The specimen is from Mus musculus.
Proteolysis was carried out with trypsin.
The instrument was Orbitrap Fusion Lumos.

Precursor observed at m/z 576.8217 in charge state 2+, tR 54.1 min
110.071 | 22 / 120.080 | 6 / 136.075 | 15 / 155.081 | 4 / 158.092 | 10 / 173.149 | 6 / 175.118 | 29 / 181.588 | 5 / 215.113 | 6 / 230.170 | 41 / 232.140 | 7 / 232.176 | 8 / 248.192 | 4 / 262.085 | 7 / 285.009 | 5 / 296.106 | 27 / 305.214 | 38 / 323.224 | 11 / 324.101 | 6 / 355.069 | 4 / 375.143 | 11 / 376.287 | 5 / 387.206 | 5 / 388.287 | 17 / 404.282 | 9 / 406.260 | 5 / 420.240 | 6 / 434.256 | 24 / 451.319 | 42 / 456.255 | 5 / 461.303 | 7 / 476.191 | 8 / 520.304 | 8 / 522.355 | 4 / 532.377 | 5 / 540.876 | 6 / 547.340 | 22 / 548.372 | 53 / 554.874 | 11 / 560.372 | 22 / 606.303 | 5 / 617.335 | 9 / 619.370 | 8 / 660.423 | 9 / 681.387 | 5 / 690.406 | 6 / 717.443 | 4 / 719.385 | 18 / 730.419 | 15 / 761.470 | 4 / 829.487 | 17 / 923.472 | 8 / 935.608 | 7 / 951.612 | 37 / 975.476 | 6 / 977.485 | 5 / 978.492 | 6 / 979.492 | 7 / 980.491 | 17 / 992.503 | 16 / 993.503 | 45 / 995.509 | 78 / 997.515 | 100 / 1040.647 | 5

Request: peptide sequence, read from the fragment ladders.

The neutral mass is 1151.629 Da for the 2+ precursor at m/z 576.8217.

y-ion series, C-terminus onward, starting at 19.018 (water plus a proton):
y1 175.118: +156.100 = R
y2 232.140: +57.022 = G
y? 606.303: +374.163 = a gap that this step does not resolve
y? 719.385: +113.082 = L/I
From the last y ion up to MH+: 433.25 = E with the terminal +304.21

b ions in order from the N-terminus, measured from a proton (1.007):
b1 434.256: +433.249 = E with the terminal +304.21
b2 547.340: +113.084 = L/I
b3 660.423: +113.083 = L/I
b4 761.470: +101.047 = T
Step from the last b ion to MH+ less water: 373.16 = a gap that this step does not resolve

The complement of y 232.140 lies 160.03 from b 761.470: C(+57.02)

The matching sequence is [+304.2071]-EILTC[+57.0215]GR, which has a calculated mass of 1151.629 Da. The masses do not tell L from I, so that choice is not read from the ladders.

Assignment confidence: 99%
Peak labels:
ion	m/z
y1-NH3	158.092
y1	175.118
y2-NH3	215.113
y2	232.140
whole tag	305.214
y3-NH3	375.143
a1	406.260
b1	434.256
y4-NH3	476.191
b2	547.340
y5	606.303
b3	660.423
y6	719.385
b4	761.470